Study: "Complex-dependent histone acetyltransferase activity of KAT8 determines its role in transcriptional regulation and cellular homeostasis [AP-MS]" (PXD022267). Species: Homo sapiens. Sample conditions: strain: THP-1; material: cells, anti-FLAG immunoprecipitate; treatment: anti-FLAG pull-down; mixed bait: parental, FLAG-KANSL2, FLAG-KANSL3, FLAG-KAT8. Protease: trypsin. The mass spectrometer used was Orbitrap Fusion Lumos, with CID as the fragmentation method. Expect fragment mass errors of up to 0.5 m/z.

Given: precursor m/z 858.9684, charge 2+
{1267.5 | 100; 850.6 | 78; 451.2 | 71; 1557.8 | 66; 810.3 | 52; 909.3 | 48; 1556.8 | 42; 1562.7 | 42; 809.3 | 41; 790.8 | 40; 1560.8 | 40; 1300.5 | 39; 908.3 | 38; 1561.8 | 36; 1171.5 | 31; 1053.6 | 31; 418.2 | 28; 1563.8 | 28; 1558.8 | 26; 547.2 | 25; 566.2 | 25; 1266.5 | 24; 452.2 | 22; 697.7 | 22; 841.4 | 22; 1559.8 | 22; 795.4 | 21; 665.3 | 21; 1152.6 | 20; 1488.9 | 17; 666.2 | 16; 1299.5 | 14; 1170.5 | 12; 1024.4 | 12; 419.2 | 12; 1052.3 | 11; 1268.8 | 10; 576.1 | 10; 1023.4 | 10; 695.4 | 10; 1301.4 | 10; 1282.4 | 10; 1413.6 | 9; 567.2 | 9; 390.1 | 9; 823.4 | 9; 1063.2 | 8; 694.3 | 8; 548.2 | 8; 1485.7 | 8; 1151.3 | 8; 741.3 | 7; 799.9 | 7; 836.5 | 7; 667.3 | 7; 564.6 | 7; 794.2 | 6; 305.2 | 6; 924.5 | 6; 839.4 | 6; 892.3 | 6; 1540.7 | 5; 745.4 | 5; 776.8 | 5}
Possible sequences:
* (tmtpro)-IEFDNEVDK(tmtpro) - 0.99
Mods: a TMTpro tag on the N-terminus and a TMTpro tag on K9 | Molecular formula: C64[13C]14H123N13[15N]4O25 | Theoretical neutral mass: 1715.9227 Da | Matched intensity: 29% | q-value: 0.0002 | Protein match: Receptor-type tyrosine-protein phosphatase C (PTPRC, P08575)
What each peak is:
451.2 y1+ +K(tmtpro)
566.2 y2+ +D
665.3 y3+ +V
794.2 y4+ +E
908.3 y5+ +N
1023.4 y6+ +D
1170.5 y7+ +F
1299.5 y8+ +E
418.2 b1+ +(tmtpro)-I
547.2 b2+ +E
694.3 b3+ +F
809.3 b4+ +D
1052.3 b6+ +NE
1151.3 b7+ +V
1266.5 b8+ +D
1282.4 y8-NH3+
390.1 a1+
1024.4 a6+
452.2 y1+ isotope
567.2 y2+ isotope